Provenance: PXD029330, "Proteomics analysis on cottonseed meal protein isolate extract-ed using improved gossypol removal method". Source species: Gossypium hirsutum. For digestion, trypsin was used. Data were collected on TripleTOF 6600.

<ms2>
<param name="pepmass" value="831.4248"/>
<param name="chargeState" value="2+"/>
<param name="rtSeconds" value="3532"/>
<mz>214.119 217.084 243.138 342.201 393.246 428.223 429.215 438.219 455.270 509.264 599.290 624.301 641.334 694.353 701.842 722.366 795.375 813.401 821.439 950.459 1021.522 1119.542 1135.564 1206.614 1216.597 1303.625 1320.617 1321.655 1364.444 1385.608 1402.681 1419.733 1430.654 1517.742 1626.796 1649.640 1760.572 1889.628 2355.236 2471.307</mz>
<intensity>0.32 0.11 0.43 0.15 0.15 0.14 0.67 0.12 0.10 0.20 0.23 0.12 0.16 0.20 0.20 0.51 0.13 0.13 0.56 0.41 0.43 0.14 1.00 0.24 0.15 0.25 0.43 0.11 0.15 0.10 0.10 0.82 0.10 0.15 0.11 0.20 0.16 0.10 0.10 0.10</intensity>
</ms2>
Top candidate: EIVNANAEVLEDFAK [99%]
Modified residues: none; Calculated monoisotopic mass: 1660.8308 Da; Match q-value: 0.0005; Observed mass: 1660.835 Da; Order taken from the database: E1-I2, A7-E8, L10-K15
Peak annotations: VN internal = 214.12, b2 = 243.14, b3 = 342.20, b5-H2O = 509.26, b6-NH3 = 624.30, b6 = 641.33, b7-H2O = 694.35, y13-NH3^2 = 701.84, y6 = 722.37, y7 = 821.44, y9 = 1021.52, y10 = 1135.56, y11 = 1206.61, y12-NH3 = 1303.63, y12 = 1320.62, y13-NH3 = 1402.68, y13 = 1419.73